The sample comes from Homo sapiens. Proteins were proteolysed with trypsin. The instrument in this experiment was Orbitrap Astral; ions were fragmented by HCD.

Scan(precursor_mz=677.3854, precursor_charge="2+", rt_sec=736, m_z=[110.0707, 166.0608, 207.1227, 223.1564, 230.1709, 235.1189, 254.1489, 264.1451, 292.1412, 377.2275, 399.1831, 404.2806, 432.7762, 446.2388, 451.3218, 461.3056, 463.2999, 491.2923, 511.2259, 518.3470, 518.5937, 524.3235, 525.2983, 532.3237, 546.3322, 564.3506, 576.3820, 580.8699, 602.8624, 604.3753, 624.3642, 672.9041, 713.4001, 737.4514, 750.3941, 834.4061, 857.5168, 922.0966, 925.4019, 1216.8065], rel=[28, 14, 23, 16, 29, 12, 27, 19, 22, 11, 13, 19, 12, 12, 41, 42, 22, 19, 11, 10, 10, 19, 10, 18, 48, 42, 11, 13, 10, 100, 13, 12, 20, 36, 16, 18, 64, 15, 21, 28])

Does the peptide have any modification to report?
Yes, namely a TMTpro tag on the N-terminus.

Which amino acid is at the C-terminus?
M = methionine.

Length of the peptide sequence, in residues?
It contains 9 residues.

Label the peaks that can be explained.
y7 (750.39), b1 +(+304.21)-W (491.29), b2 +L (604.38), b5 +PVG (857.52), b8(2+) +PHI (602.86), a1 (463.30), a2 (576.38), internal-PVG (254.15), internal-GPH (292.14), Imm-H (110.07)

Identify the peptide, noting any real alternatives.
  (+304.21)-WLPVGPHIM (almost certain)